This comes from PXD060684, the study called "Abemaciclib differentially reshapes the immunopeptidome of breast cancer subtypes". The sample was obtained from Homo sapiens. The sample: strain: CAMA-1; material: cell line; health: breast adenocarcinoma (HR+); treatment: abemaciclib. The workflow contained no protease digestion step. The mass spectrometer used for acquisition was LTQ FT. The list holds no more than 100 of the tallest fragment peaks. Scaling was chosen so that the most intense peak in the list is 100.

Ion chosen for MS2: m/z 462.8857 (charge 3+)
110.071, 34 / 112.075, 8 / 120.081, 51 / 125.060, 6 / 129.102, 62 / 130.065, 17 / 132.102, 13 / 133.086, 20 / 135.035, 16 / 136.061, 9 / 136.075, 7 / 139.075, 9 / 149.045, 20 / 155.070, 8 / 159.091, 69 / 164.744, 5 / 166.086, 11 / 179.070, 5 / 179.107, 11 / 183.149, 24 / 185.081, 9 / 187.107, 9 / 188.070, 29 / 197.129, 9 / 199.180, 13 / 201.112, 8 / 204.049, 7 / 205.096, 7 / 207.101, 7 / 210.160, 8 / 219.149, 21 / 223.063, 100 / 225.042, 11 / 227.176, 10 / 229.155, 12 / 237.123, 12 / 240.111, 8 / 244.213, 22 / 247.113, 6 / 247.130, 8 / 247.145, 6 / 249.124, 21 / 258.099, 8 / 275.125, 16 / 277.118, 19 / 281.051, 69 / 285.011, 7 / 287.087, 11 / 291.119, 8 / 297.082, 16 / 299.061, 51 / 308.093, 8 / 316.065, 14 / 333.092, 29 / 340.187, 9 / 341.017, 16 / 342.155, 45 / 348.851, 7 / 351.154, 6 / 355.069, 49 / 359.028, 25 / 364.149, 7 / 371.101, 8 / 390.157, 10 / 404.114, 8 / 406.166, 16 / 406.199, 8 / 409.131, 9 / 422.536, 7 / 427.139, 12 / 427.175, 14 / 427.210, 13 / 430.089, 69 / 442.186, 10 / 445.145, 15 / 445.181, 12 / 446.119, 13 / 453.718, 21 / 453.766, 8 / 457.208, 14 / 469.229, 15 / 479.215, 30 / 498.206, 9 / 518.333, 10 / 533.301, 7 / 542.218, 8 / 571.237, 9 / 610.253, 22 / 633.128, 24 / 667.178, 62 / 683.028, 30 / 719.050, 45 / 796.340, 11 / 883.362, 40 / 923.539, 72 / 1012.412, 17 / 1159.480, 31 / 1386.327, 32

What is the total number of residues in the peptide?
Peptide length = 10 residues.

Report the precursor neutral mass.
1385.635 Da. Working: subtract the proton mass 1.00728 from the m/z, then multiply by 3.

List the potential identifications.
{"KVFESWMHHW": "99%"}

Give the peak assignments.
imm(H) 110.071
imm(F) 120.081
imm(W) 159.091
y1 205.096
b2-H2O 210.160
y3^2 240.111
y2 342.155
internal-FES 364.149
internal-MHH 406.166
y6^2 442.186
precursor-NH3^3 457.208
y3 479.215
internal-SWMH 542.218
y8-H2O^2 571.237
y4 610.253
y5 796.340
y6 883.362
y7 1012.412
y8 1159.480